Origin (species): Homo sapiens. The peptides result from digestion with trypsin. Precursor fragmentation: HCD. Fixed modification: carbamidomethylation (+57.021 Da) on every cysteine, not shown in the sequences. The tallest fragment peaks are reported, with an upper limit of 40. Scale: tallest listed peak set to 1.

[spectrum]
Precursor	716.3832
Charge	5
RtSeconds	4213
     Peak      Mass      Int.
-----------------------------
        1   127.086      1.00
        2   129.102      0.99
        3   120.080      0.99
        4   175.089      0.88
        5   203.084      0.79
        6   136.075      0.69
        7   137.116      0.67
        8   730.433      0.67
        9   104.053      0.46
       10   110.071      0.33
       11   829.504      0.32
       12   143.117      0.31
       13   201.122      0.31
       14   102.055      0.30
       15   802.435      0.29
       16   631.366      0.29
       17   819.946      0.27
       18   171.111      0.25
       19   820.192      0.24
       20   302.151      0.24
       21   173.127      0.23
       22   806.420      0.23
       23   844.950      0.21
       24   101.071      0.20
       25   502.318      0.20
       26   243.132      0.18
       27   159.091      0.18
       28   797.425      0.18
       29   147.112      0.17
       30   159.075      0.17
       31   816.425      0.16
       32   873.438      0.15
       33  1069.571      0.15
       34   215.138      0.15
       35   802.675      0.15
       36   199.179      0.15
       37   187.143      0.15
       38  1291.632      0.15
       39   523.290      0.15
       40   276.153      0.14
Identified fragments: 147.112 = y1, 276.153 = y2, 502.318 = y4, 631.366 = y5, 730.433 = y6, 829.504 = y7, 1291.632 = y11, 844.950 = y15²⁺, 203.084 = b2, 302.151 = b3, 873.438 = b26³⁺, 129.102 = y1-H2O, 175.089 = a2, 102.055 = imm(E), 104.053 = imm(M)
Interpretation: AMVASGSELGKKLKATMDAGKLVSDEMVVELIEK
Estimated probability: 90%
Monoisotopic mass: 3576.8817 Da
Share of listed intensity explained: 43%
Source protein: Adenylate kinase 2, mitochondrial (AK2, P54819)
Protein positions: 52-85
Precursor neutral mass: 3576.880 Da
Residues the ladder does not order: A1-M2, A4-A19, G20-V23, S24-E26